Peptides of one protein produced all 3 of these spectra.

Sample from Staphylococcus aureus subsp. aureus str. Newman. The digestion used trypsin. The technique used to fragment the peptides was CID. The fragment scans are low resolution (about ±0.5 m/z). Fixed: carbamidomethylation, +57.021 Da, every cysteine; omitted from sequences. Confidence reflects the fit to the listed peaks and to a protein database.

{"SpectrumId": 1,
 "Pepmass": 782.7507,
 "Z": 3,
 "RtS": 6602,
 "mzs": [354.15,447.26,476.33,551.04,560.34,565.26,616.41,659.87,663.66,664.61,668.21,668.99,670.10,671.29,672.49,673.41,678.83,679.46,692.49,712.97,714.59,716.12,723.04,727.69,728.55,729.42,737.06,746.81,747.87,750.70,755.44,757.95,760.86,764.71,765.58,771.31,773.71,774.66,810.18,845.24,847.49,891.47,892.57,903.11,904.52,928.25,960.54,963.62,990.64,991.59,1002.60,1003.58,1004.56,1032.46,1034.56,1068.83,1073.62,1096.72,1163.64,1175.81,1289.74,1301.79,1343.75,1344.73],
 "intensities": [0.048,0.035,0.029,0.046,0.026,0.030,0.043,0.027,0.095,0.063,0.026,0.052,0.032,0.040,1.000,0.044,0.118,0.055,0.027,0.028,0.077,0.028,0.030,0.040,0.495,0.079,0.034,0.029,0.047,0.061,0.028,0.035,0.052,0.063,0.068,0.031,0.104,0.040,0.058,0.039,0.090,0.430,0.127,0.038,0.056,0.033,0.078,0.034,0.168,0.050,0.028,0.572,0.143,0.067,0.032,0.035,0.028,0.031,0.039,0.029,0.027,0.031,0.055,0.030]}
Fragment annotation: {"y(3)": 447.26, "y(7)": 891.47, "y(8)": 990.64, "y(10)": 1175.81, "y(12)": 1343.75, "y(12)^2": 672.49, "b(7)": 847.49, "b(8)": 904.52, "b(9)": 1003.58, "b(13)^2": 678.83, "y(12)-H2O^2": 663.66, "y(6) or b(14)^2": 728.55, "y(7) M+1": 892.57, "y(8) M+1": 991.59, "b(9) M+1": 1004.56, "y(12) M+1": 1344.73}
What it could be:
1. K(+8.01)SYFEALGVPAGQVYPIAYEK(+8.01) - near certain, 99%

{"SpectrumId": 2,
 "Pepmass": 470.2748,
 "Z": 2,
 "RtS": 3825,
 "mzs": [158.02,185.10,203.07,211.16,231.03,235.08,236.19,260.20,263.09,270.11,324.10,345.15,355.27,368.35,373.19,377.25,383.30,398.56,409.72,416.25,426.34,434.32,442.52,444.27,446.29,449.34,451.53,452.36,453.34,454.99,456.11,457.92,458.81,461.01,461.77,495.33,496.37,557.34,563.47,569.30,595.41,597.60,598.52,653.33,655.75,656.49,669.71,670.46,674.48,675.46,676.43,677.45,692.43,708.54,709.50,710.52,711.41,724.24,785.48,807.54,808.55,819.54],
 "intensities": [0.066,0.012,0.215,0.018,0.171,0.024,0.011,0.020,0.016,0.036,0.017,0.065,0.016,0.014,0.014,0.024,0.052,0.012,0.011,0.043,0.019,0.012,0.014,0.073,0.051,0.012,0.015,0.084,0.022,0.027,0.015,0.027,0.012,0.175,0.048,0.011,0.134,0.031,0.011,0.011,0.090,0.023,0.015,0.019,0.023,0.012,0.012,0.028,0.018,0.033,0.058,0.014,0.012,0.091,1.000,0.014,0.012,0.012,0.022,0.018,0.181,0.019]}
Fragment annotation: {"y(2)": 270.11, "y(3)": 383.30, "y(4)": 496.37, "y(5)": 595.41, "y(6)": 709.50, "y(7)": 808.55, "b(2)": 231.03, "b(3)": 345.15, "b(4)": 444.27, "b(5)": 557.34, "b(6)": 670.46, "b(7)": 785.48, "a(2)": 203.07, "a(4)": 416.25, "precursor-H2O^2": 461.01, "y(6) M+1": 710.52}
What it could be:
1. MVNVILDK(+8.01) - near certain, 99%

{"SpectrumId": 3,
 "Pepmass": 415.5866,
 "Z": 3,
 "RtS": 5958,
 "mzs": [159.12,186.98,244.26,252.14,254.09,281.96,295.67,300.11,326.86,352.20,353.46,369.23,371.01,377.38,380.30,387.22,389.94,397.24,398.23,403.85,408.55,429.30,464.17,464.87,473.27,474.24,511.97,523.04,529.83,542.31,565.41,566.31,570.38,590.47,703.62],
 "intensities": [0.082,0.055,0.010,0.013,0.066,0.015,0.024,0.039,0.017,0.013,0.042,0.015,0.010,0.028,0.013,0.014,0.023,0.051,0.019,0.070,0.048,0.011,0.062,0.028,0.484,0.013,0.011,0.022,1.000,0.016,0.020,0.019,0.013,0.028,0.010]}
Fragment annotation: {"y(5)": 590.47, "y(5)^2": 295.67, "y(8)^2": 473.27, "y(9)^2": 529.83, "y(10)^3": 377.38, "b(2)": 186.98, "b(3)": 300.11, "a(2)": 159.12}
What it could be:
1. DAIELIADK(+8.01)IK(+8.01) - near certain, 99%

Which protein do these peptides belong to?
Uncharacterized protein (NWMN_1746, A0A0H3KHB9).

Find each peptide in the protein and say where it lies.
KSYFEALGVPAGQVYPIAYEK (72-92), DAIELIADKIK (93-103), MVNVILDK (173-180).

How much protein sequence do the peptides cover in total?
They cover 40 of 199 residues (20%).